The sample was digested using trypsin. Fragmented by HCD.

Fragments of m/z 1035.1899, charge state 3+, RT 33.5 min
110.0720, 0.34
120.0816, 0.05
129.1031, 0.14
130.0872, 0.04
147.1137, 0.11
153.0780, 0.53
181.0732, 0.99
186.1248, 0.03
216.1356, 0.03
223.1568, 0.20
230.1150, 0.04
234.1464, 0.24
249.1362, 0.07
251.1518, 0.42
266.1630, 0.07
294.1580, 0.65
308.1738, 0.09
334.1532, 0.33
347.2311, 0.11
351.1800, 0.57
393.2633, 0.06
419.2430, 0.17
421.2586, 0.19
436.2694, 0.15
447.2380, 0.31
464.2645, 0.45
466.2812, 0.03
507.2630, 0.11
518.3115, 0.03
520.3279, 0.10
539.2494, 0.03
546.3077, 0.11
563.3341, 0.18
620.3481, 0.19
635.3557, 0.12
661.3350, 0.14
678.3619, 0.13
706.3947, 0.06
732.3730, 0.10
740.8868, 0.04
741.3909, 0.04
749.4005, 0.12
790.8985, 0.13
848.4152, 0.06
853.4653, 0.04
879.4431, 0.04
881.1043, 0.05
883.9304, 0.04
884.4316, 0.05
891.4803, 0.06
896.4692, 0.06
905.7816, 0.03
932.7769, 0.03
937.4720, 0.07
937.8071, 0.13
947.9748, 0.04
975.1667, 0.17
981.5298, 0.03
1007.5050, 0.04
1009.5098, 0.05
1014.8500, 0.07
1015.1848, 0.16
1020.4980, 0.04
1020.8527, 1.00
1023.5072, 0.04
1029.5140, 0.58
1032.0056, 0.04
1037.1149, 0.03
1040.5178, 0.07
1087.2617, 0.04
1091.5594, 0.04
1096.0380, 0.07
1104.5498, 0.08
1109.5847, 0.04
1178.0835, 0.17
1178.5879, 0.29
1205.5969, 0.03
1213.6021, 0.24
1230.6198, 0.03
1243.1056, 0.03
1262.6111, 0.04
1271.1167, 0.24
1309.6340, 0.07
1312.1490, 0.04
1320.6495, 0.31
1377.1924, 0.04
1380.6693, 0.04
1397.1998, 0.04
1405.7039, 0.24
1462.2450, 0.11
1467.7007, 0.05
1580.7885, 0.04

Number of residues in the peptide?
28 residues in total.

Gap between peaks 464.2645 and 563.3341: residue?
Measured gap 99.0696 versus residue mass 99.0684: a match to valine (V).

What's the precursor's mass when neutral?
From (m/z − 1.00728) × 3 we get 3102.548 Da.

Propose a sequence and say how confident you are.
(carb)-HLGIVDAFQQGKADLSAMSAERDLC(cam)LSK [high]

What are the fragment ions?
147.11 = y_1, 234.15 = y_2, 347.23 = y_3, 507.26 = y_4, 620.35 = y_5, 891.48 = y_7, 1091.56 = y_9, 1178.59 = y_10, 1309.63 = y_11, 1380.67 = y_12, 1467.70 = y_13, 1580.79 = y_14, 790.90 = y_14²⁺, 848.42 = y_15²⁺, 883.93 = y_16²⁺, 947.97 = y_17²⁺, 1040.52 = y_19²⁺, 1104.55 = y_20²⁺, 1178.08 = y_21²⁺, 1213.60 = y_22²⁺, 1271.12 = y_23²⁺, 1320.65 = y_24²⁺, 1377.19 = y_25²⁺, 1405.70 = y_26²⁺, 937.47 = y_26³⁺, 1462.25 = y_27²⁺, 975.17 = y_27³⁺, 181.07 = b_1, 294.16 = b_2, 351.18 = b_3, 464.26 = b_4, 563.33 = b_5, 678.36 = b_6, 749.40 = b_7, 896.47 = b_8, 129.10 = y_1-H2O, 130.09 = y_1-NH3, 216.14 = y_2-H2O, 1032.01 = y_19-NH3²⁺, 1096.04 = y_20-NH3²⁺, 1262.61 = y_23-NH3²⁺, 1312.15 = y_24-NH3²⁺, 1397.20 = y_26-NH3²⁺, 1007.51 = b_9-NH3, 153.08 = a_1, 266.16 = a_2, 436.27 = a_4, 1029.51 = precursor-NH3³⁺, 186.12 = internal-GK, 110.07 = immonium H, 120.08 = immonium F, 884.43 = y_16²⁺+i, 937.81 = y_26³⁺+i